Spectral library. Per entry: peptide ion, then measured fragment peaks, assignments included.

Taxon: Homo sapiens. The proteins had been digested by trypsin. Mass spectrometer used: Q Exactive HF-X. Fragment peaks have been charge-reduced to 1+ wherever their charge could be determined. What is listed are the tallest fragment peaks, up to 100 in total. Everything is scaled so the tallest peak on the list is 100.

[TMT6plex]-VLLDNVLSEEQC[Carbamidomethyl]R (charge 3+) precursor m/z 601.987
101.071 4 immonium Q
102.055 10 immonium E
110.071 11
112.076 3
112.087 3 immonium R-NH3
120.081 17
124.076 3
133.043 3 immonium C(cam)
136.076 6
138.092 4
152.107 25
154.087 8
158.093 8 y1-NH3
159.117 30
162.092 3
164.107 3
173.129 3
173.150 3
175.119 20 y1
177.128 7
178.123 22
180.102 3
189.087 6
195.113 16
201.124 4
202.083 3
204.139 12
217.082 8
230.078 6
230.171 45 cleaved tag
237.160 17
240.098 4
241.082 3
243.134 3
244.170 31
248.181 4
262.181 12
263.176 16
289.192 10
301.244 9 a1
318.124 13 y2-NH3
324.688 40
329.223 37
329.239 28 b1
331.219 4
335.150 7 y2
346.125 4 int SEE
347.233 7
375.211 14
376.276 11
386.258 3
389.209 55
414.276 29
428.172 3
430.287 6
431.754 12
432.287 8
442.323 41 b2
445.260 7
445.751 19
446.182 4 y3-NH3
463.209 14 y3
487.308 4
488.296 13
491.281 4
499.328 44
502.293 16
503.336 4
517.339 23
531.335 15
552.817 8
555.408 21 b3
566.815 16
584.382 96
592.252 17 y4
629.430 7
631.342 3
638.351 4
648.367 6
670.435 73 b4
721.295 11 y5
742.430 6
756.484 9 a5
760.385 7
777.411 12
784.479 74 b5
791.299 3 y6-NH3
808.327 50 y6
855.555 5 a6
862.500 3
873.470 4
883.546 12 b6
890.497 8
903.397 4 y7-H2O
921.411 23 y7
975.586 3
1003.580 4
1104.630 3
1132.622 3
1202.776 100
Reliability: secure, 99%

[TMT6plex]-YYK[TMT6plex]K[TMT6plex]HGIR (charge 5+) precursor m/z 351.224
110.072 49 immonium H
112.087 3 immonium R-NH3
115.087 2
116.071 3
119.049 2
132.070 1
134.077 1
136.076 37 immonium Y
143.118 9
156.593 1
157.109 1 y1-H2O
157.126 9
158.093 7 y1-NH3
171.113 3
173.150 5
175.119 29 y1
176.160 2
183.124 2
186.153 3
188.160 2
195.088 3
213.135 2
214.395 5
229.167 1
230.171 100 cleaved tag
234.169 1
241.646 6 y4++
247.198 2
248.166 1
248.181 6
271.175 1 y2-NH3
288.204 7 y2
295.152 2
310.188 3
312.179 7
313.246 6
330.271 5
333.234 9
345.225 35 y3
358.230 14
365.240 8 a1
386.261 3
393.235 31 b1
443.319 2
471.314 6
482.285 13 y4
496.301 6
528.303 3 a2
540.335 2
556.298 3 b2
583.333 3
629.384 2
673.477 5
715.524 3
756.431 1
759.436 1
773.455 1
775.462 1
839.543 9 y5
850.591 1
878.587 2 int YK[TMT6plex]K[TMT6plex]
885.560 5 a3
913.554 6 b3
930.584 7
1031.699 2
1041.650 1
1051.618 4
1059.695 1
1085.693 10
1088.702 7
1102.737 5
1115.692 12
1130.734 5
1145.642 3
1173.734 2
1196.803 6 y6
1223.755 1
1226.824 3
1242.821 59 a4
1246.777 14
1246.871 8
1270.816 29 b4
1272.769 5
1359.866 6 y7
1379.877 2 a5
1401.894 23
1402.993 7
1407.876 2 b5
1522.929 5
1578.945 2
1596.975 8
1653.990 3
Reliability: secure, 99%